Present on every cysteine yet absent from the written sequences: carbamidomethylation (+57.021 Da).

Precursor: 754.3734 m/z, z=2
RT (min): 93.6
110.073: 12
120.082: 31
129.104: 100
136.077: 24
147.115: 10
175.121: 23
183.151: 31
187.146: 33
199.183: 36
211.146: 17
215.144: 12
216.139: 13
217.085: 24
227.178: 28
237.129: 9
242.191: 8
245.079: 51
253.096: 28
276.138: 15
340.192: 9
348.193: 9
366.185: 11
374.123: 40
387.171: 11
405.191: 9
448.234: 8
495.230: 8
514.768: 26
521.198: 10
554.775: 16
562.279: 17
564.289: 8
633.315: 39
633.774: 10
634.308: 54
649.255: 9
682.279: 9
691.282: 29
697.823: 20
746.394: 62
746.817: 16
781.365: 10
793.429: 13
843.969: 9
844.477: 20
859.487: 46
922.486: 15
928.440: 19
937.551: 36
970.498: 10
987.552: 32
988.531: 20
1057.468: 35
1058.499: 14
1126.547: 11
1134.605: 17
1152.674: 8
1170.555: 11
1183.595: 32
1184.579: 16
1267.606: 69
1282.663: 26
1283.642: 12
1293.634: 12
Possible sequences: {"DEEFQILANSWR": "firm, 99%"}
Molecular formula: C67H98N18O22; Theoretical neutral mass: 1506.7103 Da; Error: +14.5 ppm; Intensity explained: 30%; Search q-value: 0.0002; Protein: Dolichyl-diphosphooligosaccharide--protein glycosyltransferase subunit MAGT1 (MAGT1, Q9H0U3); Organism: Homo sapiens; Termini: one end was not made by the enzyme
Labelled peaks:
120.082,imm(F)
175.121,y_1
217.085,a_2
245.079,b_2
374.123,b_3
448.234,y_3
521.198,b_4
562.279,y_4
633.315,y_5
649.255,b_5
746.394,y_6
859.487,y_7
928.440,b_8-18
987.552,y_8
1134.605,y_9

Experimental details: The sample derives from Homo sapiens. Conditions of this sample: strain: HK-2; material: cells. Peptides were produced with trypsin as the protease. Fragment spectra were generated by HCD and measured on Q Exactive.